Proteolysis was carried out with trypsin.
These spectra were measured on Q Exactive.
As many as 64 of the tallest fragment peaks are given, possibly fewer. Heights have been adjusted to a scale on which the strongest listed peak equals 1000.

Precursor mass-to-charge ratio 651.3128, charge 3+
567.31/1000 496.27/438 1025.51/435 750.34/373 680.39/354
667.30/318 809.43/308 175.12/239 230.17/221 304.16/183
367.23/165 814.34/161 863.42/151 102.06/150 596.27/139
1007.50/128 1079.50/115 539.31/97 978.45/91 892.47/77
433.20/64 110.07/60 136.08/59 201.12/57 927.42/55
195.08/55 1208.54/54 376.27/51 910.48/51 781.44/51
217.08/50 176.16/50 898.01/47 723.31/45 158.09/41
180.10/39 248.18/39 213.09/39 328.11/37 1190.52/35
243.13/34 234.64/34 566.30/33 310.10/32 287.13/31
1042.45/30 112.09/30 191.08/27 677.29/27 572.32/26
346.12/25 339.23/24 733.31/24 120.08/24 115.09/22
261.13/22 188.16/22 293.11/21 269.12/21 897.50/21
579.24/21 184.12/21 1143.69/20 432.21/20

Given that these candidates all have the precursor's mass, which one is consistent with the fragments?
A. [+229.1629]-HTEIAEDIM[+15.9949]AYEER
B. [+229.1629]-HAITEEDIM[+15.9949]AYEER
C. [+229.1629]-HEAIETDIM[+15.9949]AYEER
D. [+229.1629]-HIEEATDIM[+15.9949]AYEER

[+229.1629]-HEAIETDIM[+15.9949]AYEER, labeled C. b and y ions matched in the spectrum: 14 for A, 13 for B, 16 for C and 13 for D.

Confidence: 99%
Peak assignments: 175.12 (y1), 304.16 (y2), 433.20 (y3), 596.27 (y4), 667.30 (y5), 814.34 (y6), 927.42 (y7), 1042.45 (y8), 367.23 (b1), 184.12 (b1^2), 496.27 (b2), 567.31 (b3), 680.39 (b4), 809.43 (b5), 910.48 (b6), 1025.51 (b7), 158.09 (y1-17), 287.13 (y2-17), 579.24 (y4-17), 750.34 (y6-64), 863.42 (y7-64), 978.45 (y8-64), 1079.50 (y9-64), 1208.54 (y10-64), 892.47 (b6-18), 1007.50 (b7-18), 339.23 (a1), 539.31 (a3), 781.44 (a5), 217.08 (internal TD), 243.13 (internal IE), 261.13 (internal IM[+15.9949]), 293.11 (internal YE), 328.11 (internal ETD-18), 346.12 (internal ETD), 102.06 (E immonium), 110.07 (H immonium), 112.09 (R-17 immonium), 136.08 (Y immonium), 230.17 (cleaved tag)